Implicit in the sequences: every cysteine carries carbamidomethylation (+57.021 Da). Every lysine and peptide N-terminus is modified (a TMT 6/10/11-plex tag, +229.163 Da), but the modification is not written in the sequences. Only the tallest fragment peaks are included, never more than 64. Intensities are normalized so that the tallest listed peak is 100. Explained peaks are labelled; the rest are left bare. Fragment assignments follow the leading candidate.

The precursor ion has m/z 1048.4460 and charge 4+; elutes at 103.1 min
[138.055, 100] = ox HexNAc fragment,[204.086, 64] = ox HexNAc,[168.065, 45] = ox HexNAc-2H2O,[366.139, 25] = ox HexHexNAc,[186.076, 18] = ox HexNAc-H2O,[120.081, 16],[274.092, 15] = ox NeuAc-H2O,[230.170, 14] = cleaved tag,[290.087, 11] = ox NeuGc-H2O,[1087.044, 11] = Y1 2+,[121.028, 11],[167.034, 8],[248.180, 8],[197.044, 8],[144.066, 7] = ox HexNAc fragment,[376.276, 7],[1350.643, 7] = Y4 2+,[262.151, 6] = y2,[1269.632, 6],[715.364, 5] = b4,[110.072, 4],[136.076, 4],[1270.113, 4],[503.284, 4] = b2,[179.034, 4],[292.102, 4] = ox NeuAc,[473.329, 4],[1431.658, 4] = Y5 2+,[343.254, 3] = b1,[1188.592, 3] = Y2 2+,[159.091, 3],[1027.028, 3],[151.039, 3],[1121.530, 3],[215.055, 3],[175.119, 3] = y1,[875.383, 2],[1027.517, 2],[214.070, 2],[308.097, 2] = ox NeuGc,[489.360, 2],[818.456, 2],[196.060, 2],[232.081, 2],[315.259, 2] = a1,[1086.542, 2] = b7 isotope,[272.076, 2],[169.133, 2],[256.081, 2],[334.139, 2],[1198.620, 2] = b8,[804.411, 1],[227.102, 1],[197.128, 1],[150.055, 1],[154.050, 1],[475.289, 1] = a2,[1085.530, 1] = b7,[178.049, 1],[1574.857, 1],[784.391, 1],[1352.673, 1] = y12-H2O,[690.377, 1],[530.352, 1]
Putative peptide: LCPDCPLLAPLN[Glycan:HexNAc4Hex5NeuAc1NeuGc1]DSR 90%
Modifications: an N-glycan of composition HexNAc4Hex5NeuAc1NeuGc1 on N12
Intensity explained: 73%
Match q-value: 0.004
Organism: Bos taurus
Observed mass: 4189.755 Da

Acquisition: Sampled organism(s): Bos taurus. Sample conditions: material: serum. The proteins were cleaved with trypsin. Spectra from Q Exactive.